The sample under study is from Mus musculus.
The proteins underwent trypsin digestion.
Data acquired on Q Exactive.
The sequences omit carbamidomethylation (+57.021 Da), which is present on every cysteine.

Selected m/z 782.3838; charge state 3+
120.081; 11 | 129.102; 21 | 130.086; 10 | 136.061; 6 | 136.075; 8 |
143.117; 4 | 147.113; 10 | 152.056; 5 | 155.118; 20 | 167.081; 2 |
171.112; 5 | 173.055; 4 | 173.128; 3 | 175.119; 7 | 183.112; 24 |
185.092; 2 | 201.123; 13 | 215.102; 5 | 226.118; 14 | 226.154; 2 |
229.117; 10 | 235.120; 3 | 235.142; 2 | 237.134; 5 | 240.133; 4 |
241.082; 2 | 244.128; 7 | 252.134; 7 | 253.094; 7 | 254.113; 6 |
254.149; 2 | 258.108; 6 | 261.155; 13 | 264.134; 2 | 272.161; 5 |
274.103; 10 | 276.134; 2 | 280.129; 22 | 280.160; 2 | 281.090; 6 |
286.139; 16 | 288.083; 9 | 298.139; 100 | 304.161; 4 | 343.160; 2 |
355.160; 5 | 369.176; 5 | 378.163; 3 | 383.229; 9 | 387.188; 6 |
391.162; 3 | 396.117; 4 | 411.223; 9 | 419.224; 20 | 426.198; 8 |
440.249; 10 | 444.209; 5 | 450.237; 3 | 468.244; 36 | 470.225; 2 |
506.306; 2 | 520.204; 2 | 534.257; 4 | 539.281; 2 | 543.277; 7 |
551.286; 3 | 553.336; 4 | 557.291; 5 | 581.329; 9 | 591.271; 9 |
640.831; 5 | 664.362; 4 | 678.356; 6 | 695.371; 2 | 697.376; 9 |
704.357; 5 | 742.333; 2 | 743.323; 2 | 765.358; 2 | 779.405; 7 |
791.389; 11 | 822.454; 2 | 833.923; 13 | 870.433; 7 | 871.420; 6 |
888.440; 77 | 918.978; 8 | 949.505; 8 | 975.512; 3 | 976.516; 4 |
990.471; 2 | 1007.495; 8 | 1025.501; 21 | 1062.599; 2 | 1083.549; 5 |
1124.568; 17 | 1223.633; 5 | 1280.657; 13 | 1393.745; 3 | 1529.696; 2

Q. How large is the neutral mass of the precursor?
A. M = (m/z − 1.00728) × 3 = 2344.130 Da.

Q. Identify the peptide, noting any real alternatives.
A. T(+79.97)VDLGLTGDLGVVHPSLGDSANK - 99%

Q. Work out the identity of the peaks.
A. 147.11 -> y(1) +K, 261.16 -> y(2) +N, 419.22 -> y(4) +SA, 534.26 -> y(5) +D, 591.27 -> y(6) +G, 704.36 -> y(7) +L, 791.39 -> y(8) +S, 888.44 -> y(9) +P, 1025.50 -> y(10) +H, 1124.57 -> y(11) +V, 1223.63 -> y(12) +V, 1280.66 -> y(13) +G, 640.83 -> y(13)^2, 1393.75 -> y(14) +L, 697.38 -> y(14)^2, 833.92 -> y(17)^2 +TGD, 918.98 -> y(19)^2 +GL, 975.51 -> y(20)^2 +L, 281.09 -> b(2) +T(+79.97)V, 396.12 -> b(3) +D, 129.10 -> y(1)-H2O, 130.09 -> y(1)-NH3, 244.13 -> y(2)-NH3, 870.43 -> y(9)-H2O, 871.42 -> y(9)-NH3, 183.11 -> b(2)-H3PO4, 298.14 -> b(3)-H3PO4, 411.22 -> b(4)-H3PO4, 468.24 -> b(5)-H3PO4, 581.33 -> b(6)-H3PO4, 253.09 -> a(2), 143.12 -> int(LG-CO), 167.08 -> int(PS-H2O), 171.11 -> int(LG), 173.06 -> int(GD), 173.13 -> int(SL-CO), 185.09 -> int(PS), 201.12 -> int(SL), 215.10 -> int(VD), 229.12 -> int(DL), 235.12 -> int(HP), 237.13 -> int(VH), 254.15 -> int(GLT-H2O), 272.16 -> int(GLT), 274.10 -> int(TGD), 286.14 -> int(DLG), 343.16 -> int(GDLG), 387.19 -> int(LTGD), 470.23 -> int(PSLGD)

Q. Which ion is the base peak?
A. The peak at m/z 298.139 comes from b(3)-H3PO4, that is, the first 3 residues (TVD), charge 1+ after loss of phosphoric acid.

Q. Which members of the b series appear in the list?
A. b2 and b3.